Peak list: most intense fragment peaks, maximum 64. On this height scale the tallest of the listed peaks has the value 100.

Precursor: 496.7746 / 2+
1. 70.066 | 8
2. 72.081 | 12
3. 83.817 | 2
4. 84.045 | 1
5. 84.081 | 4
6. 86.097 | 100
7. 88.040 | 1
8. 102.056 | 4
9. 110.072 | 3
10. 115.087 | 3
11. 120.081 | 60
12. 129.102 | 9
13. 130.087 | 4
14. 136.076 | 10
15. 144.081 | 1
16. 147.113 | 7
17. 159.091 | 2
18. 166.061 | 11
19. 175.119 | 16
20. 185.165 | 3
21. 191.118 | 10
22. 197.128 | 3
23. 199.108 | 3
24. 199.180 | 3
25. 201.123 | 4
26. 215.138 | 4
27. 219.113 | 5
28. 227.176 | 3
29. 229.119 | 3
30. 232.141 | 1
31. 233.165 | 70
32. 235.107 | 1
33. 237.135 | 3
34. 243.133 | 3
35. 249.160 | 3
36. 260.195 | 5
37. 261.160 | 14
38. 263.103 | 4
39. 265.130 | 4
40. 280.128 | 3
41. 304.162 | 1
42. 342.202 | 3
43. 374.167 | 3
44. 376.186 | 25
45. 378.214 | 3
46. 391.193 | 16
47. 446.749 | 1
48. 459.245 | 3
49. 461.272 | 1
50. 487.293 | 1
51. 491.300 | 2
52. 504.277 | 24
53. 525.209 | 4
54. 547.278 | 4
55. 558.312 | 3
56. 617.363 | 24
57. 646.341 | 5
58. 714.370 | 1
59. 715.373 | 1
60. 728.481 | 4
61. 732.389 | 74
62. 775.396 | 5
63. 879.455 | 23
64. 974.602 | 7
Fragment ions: y1+ at 175.119; y2+ at 304.162; y3+ at 391.193; y4+ at 504.277; y5+ at 617.363; y6+ at 732.389; y7+ at 879.455; b2+ at 261.160; b3+ at 376.186; y3-NH3+ at 374.167; a2+ at 233.165; internal-LL-CO at 199.180; internal-LS at 201.123; internal-LL at 227.176; internal-DL at 229.119; internal-FD-CO at 235.107; internal-FD at 263.103; internal-DLL at 342.202; immonium E-H2O at 84.045; immonium L/I at 86.097; immonium D at 88.040; immonium E at 102.056; immonium F at 120.081
Call: LFDLLSER (0.99)
Mods: none
Chemical formula: C45H73N11O14
Calculated mass: 991.5338 Da
Intensity explained: 74%
Bond coverage: 7 of 7
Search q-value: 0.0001
Measured neutral mass: 991.535 Da

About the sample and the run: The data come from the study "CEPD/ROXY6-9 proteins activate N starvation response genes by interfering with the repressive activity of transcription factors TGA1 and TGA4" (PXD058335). The origin of the sample is Arabidopsis thaliana. Conditions of this sample: strain: Col-0; material: root; treatment: biotin 150 µM, 1 h; extract: streptavidin pull-down of biotinylated proteins. Protease for the digest: trypsin. The data come from Q Exactive HF. Peaks come from MaxQuant's processed lists, in which most multiply charged fragments are given as 1+.